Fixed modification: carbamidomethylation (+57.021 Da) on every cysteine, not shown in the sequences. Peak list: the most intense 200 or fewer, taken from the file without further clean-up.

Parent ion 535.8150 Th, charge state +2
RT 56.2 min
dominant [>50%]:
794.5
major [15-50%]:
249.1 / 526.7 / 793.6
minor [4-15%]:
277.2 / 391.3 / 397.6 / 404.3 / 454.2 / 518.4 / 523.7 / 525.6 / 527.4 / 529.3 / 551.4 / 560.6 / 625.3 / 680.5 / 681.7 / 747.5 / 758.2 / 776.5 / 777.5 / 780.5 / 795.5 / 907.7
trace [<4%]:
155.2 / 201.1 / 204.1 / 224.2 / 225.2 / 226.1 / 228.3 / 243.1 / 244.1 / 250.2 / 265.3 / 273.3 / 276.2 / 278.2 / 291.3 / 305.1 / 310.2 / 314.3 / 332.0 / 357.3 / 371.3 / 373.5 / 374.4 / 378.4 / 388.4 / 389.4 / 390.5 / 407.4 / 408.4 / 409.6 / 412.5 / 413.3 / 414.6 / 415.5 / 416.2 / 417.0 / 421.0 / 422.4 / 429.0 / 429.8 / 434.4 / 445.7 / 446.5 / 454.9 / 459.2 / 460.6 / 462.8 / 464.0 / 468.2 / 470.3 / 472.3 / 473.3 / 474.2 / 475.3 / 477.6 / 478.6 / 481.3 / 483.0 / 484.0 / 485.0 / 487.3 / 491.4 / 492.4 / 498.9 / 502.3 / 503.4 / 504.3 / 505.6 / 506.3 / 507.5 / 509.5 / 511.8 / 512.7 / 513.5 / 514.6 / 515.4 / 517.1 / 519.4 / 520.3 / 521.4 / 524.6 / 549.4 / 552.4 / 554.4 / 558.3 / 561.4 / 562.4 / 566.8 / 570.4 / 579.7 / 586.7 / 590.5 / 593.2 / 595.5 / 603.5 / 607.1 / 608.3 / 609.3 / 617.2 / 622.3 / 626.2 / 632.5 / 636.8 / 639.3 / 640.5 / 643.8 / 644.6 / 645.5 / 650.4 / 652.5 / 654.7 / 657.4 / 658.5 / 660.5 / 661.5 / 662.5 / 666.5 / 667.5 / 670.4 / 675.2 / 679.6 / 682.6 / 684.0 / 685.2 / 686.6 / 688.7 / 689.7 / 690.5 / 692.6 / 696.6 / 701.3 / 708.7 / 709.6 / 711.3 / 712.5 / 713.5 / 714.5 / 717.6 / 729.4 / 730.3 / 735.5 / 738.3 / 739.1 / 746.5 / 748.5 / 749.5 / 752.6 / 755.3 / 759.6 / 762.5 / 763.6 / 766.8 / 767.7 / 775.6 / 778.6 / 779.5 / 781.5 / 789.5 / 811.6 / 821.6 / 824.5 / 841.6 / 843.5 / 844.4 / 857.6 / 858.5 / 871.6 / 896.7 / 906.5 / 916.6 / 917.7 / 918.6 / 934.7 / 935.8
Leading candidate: YINEFLK[Label:13C(6)15N(2)]K[Label:13C(6)15N(2)]
Confidence: near certain
Matched intensity: 45% | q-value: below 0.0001 | Source protein: Oligopeptidase F (NWMN_0870, A0A0H3KBV6) | Position in protein: 552-559
Marked peaks: y6 = 794.5 | a2 = 249.1 | p-H2O 2+ = 526.7 | y5 = 680.5 | b2 = 277.2 | y7 2+ = 454.2 | y6-NH3 = 777.5 | y4 = 551.4 | y6 isotope = 795.5 | b6 = 780.5 | y6-H2O = 776.5 | y5 isotope = 681.7 | y7 = 907.7 | b3 = 391.3 | b5 = 667.5 | b7 = 916.6 | y6-NH3 isotope = 778.6 | y2 = 291.3 | b6 isotope = 781.5 | b7 isotope = 917.7 | y4 isotope = 552.4

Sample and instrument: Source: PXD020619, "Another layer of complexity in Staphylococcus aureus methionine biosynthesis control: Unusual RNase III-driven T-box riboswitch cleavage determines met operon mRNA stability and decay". Species sampled: Staphylococcus aureus subsp. aureus str. Newman. Digestion of the proteins employed trypsin. Frag. method: CID. The fragment scans are low resolution (about ±0.5 m/z).